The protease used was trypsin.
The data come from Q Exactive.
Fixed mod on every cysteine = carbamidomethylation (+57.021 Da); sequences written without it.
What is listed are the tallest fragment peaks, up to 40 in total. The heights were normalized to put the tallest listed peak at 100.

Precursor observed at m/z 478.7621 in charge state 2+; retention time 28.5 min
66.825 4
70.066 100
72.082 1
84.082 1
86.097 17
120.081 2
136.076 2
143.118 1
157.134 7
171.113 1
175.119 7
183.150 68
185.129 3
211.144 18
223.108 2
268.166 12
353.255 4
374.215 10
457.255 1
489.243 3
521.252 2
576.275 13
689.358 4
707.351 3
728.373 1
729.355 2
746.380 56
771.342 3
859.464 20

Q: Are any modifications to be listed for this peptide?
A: No, none to report.

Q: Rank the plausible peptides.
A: PLGLSDQAR
P(correct): 99%
Other contenders: -

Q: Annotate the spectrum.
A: y1 = 175.12 | y3 = 374.22 | y4 = 489.24 | y5 = 576.28 | y6 = 689.36 | y7 = 746.38 | y8 = 859.46 | b2 = 211.14 | b3 = 268.17 | y7-H2O = 728.37 | y7-NH3 = 729.36 | a2 = 183.15 | int(LG-CO) = 143.12 | int(LG) = 171.11 | imm. P = 70.07 | imm. L/I = 86.10